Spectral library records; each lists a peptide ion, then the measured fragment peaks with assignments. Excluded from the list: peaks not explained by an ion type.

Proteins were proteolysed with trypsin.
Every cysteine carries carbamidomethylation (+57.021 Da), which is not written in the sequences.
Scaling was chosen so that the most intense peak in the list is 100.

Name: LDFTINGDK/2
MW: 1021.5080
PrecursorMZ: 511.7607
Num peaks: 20
130.089 8 y1-NH3
147.117 22 y1
201.128 39 a2
229.122 30 b2
262.138 17 y2
287.101 14 internal NGD
311.171 7 internal TIN-H2O
319.160 51 y3
329.184 13 internal TIN
400.188 8 internal INGD
416.180 55 y4-NH3
433.203 100 y4
459.226 10 b4-H2O
529.255 8 y5-NH3
546.295 30 y5
630.284 8 y6-NH3
647.328 55 y6
776.396 9 y7-H2O
794.407 44 y7
909.441 10 y8
Estimated probability: 99%

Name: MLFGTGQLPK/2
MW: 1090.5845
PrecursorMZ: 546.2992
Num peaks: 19
129.106 5 y1-H2O
130.090 5 y1-NH3
147.117 5 y1
217.142 100 a2
226.158 7 y2-H2O
227.144 4 y2-NH3
244.171 41 y2
245.138 14 b2
269.128 3 internal TGQ-H2O
287.142 8 internal TGQ
299.177 5 internal GQL
306.147 5 internal FGT
344.159 3 internal GTGQ
357.254 6 y3
363.169 3 internal FGTG
542.328 8 y5
643.360 5 y6
700.402 15 y7
847.453 13 y8
Estimated probability: 99%

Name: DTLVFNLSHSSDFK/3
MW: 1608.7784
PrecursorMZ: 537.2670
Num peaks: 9
217.083 49 b2
294.190 100 y2
409.219 23 y3
496.237 28 y4
583.260 28 y5
807.357 85 y7
1016.448 21 y9-H2O
1034.508 28 y9
1181.549 42 y10
Estimated probability: 99%

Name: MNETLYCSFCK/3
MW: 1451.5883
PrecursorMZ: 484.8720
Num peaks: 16
104.056 34 imm. M
147.118 46 y1
246.094 100 b2
289.138 23 y2-H2O
290.118 23 y2-NH3
307.141 50 y2
345.146 38 internal NET
375.130 42 b3
377.130 46 internal CSF-H2O
395.133 34 internal CSF
454.212 38 y3
458.180 25 b4-H2O
476.182 34 b4
541.239 57 y4
571.244 30 b5-H2O
701.289 50 y5
Estimated probability: 99%